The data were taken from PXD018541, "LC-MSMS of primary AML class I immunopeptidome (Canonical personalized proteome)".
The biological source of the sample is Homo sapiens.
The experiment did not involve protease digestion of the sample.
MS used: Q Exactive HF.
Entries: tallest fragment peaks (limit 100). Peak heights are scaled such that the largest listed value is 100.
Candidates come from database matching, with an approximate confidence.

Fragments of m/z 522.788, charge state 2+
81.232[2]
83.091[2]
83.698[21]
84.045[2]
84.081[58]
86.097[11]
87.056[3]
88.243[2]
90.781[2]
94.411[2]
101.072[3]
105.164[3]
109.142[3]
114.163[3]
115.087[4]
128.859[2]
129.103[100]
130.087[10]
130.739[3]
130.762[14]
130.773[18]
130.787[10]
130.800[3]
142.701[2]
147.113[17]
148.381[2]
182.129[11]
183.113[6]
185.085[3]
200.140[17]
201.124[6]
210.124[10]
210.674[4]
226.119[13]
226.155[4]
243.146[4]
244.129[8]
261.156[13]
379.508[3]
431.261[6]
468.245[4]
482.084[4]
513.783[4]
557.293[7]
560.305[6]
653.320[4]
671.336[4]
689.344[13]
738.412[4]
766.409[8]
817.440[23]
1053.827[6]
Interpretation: QVKEEGINK
Reliability: 99%
Mods: none
Formula: C44H77N13O16
Calculated monoisotopic mass: 1043.5611 Da
Cleavages seen: 7 of 8
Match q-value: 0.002
Protein: Poly [ADP-ribose] polymerase 1 (PARP1, P09874)
Species: Homo sapiens
Observed mass: 1043.561 Da
Fragment ions: 147.113 -> y1, 261.156 -> y2, 431.261 -> y4, 560.305 -> y5, 689.344 -> y6, 817.440 -> y7, 671.336 -> b6, 129.103 -> y1-H2O, 130.087 -> y1-NH3, 243.146 -> y2-H2O, 244.129 -> y2-NH3, 210.124 -> b2-H2O, 468.245 -> b4-NH3, 653.320 -> b6-H2O, 766.409 -> b7-H2O, 101.072 -> a1, 200.140 -> a2, 513.783 -> prec-H2O²⁺, 84.045 -> Imm-E-H2O, 84.081 -> Imm-K-NH3, 86.097 -> Imm-L/I, 87.056 -> Imm-N